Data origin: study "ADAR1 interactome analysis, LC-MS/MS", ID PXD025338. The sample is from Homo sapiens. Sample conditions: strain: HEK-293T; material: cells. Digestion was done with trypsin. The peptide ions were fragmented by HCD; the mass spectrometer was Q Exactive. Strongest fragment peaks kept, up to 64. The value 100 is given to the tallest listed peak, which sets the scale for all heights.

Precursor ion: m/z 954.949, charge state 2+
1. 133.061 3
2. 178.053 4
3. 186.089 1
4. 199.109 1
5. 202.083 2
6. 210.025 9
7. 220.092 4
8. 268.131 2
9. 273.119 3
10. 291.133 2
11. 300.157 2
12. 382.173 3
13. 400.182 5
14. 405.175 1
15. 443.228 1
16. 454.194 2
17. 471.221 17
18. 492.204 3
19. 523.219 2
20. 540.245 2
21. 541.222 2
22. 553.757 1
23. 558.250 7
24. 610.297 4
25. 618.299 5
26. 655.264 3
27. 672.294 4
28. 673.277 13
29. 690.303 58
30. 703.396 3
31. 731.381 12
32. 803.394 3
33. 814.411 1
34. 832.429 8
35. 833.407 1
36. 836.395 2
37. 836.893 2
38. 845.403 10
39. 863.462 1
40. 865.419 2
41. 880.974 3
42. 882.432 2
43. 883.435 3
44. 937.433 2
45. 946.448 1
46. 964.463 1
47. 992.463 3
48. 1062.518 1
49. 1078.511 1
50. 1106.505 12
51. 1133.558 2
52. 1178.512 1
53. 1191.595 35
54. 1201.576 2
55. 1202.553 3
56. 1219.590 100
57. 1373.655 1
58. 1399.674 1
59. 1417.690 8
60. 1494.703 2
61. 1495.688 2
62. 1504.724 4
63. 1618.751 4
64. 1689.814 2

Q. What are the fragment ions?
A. 133.061 [y1 +N], 220.092 [y2 +S], 291.133 [y3 +A], 405.175 [y4 +N], 492.204 [y5 +S], 690.303 [y7 +PT], 803.394 [y8 +I], 1178.512 [y11 +TC[+57.0215]N], 618.299 [b5], 731.381 [b6 +L], 832.429 [b7 +T], 992.463 [b8 +C[+57.0215]], 1106.505 [b9 +N], 553.757 [b9²⁺], 1219.590 [b10 +I], 610.297 [b10²⁺], 1417.690 [b12 +PT], 1504.724 [b13 +S], 1618.751 [b14 +N], 1689.814 [b15 +A], 845.403 [b15²⁺], 202.083 [y2-H2O], 273.119 [y3-H2O], 672.294 [y7-H2O], 673.277 [y7-NH3], 1201.576 [b10-H2O], 1202.553 [b10-NH3], 1399.674 [b12-H2O], 836.395 [b15-H2O²⁺], 836.893 [b15-NH3²⁺], 964.463 [a8], 1078.511 [a9], 1191.595 [a10], 186.089 [int NA], 199.109 [int PT], 400.182 [int PTSN], 471.221 [int PTSNA], 558.250 [int PTSNAS]

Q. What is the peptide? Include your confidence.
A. RNAEFLTC[+57.0215]NIPTSNASN
Chance of being right: 99%

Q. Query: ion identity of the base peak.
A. The peak at m/z 1219.590 belongs to b10, i.e. the first 10 residues (RNAEFLTCNI), charge 1+.

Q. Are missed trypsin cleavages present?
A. Yes: after R1 (1 in all).

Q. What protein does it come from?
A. Double-stranded RNA-specific adenosine deaminase (ADAR, P55265), residues 385 to 401.

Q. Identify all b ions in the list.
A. b5, b6, b7, b8, b9, b10, b12, b13, b14 and b15.